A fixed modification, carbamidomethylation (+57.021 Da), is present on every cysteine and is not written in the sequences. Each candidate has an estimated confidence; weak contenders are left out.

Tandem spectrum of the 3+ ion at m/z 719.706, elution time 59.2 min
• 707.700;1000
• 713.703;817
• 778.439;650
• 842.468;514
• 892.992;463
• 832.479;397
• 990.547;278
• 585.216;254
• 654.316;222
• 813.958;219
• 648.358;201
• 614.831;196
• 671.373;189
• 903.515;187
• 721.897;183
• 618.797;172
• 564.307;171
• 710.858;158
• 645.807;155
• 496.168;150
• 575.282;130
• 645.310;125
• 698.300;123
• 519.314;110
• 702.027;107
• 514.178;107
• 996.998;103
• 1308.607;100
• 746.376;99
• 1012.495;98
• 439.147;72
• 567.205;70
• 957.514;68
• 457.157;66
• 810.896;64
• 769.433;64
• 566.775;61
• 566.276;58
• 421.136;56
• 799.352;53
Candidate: QDETGALTITHSALAETTGIK (prob. 99%)
Monoisotopic mass: 2156.0961 Da
Cleavages seen: 14 of 20
Stretches of unproven order: Q1-D2, L14-A15, T17-K21
Assignments: y5 = 519.314, y6 = 648.358, y8 = 832.479, y9 = 903.515, y10 = 990.547, y11²⁺ = 564.307, y12²⁺ = 614.831, y13²⁺ = 671.373, y14²⁺ = 721.897, y15²⁺ = 778.439, y16²⁺ = 813.958, y17²⁺ = 842.468, y18²⁺ = 892.992, y19²⁺ = 957.514, y15-H2O²⁺ = 769.433, b4-NH3 = 457.157, b5-NH3 = 514.178, b6-NH3 = 585.216, b7-NH3 = 698.300, b8-NH3 = 799.352, b10-H2O = 1012.495, b11-H2O²⁺ = 575.282, b12-H2O²⁺ = 618.797, b13-NH3 = 1308.607, b13-H2O²⁺ = 654.316, b14-H2O²⁺ = 710.858, b15-H2O²⁺ = 746.376, b16-H2O²⁺ = 810.896, b20-H2O²⁺ = 996.998, p-H2O³⁺ = 713.703

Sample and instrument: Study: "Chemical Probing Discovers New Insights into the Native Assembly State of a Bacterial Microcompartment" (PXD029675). The specimen is from Salmonella enterica subsp. enterica serovar Typhimurium str. LT2. Sample conditions: strain: LT2; treatment: DSSO cross-linker. Digested with trypsin. Instrument and fragmentation method: Orbitrap Fusion Lumos, CID.